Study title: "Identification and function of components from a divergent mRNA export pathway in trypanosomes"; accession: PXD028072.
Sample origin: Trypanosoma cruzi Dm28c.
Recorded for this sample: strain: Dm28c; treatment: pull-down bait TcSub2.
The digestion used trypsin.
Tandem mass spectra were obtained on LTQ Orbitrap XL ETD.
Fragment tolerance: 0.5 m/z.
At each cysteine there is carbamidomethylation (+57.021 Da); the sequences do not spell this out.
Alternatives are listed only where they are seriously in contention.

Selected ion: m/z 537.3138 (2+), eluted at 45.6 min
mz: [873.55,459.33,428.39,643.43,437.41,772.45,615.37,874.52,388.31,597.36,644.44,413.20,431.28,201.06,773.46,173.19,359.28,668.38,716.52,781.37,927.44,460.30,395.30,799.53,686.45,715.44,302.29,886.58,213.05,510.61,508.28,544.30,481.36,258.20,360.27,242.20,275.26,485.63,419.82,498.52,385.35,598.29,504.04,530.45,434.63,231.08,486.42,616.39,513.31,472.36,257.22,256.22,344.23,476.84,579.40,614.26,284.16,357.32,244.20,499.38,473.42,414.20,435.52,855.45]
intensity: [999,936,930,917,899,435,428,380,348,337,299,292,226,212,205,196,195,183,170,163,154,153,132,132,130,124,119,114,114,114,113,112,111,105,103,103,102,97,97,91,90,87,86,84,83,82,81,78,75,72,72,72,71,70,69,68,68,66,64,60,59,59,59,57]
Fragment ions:
  275.26 y2+ +QK
  388.31 y3+ +L
  459.33 y4+ +A
  530.45 y5+ +A
  643.43 y6+ +I
  772.45 y7+ +E
  873.55 y8+ +T
  437.41 y8++
  201.06 b2+ +SL
  302.29 b3+ +T
  431.28 b4+ +E
  544.30 b5+ +I
  615.37 b6+ +A
  686.45 b7+ +A
  799.53 b8+ +L
  927.44 b9+ +Q
  257.22 y2-H2O+
  258.20 y2-NH3+
  513.31 y5-NH3+
  855.45 y8-H2O+
  284.16 b3-H2O+
  413.20 b4-H2O+
  597.36 b6-H2O+
  668.38 b7-H2O+
  173.19 a2+
  460.30 y4+ M+1
  598.29 b6-H2O+ M+1
  616.39 b6+ M+1
  644.44 y6+ M+1
  773.46 y7+ M+1
  874.52 y8+ M+1
Peptide: SLTEIAALQK
How sure: very strong, 99%
PTMs: none
Elemental formula: C47H84N12O16
Error: +0.2 ppm
Intensity explained: 69%
Cleavages seen: 8 of 9
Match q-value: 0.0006
From protein: Importin N-terminal domain-containing protein (TCDM_07317, V5BAA2)
Residues: 277-286
Measured neutral mass: 1072.613 Da
Stretches of unproven order: S1-L2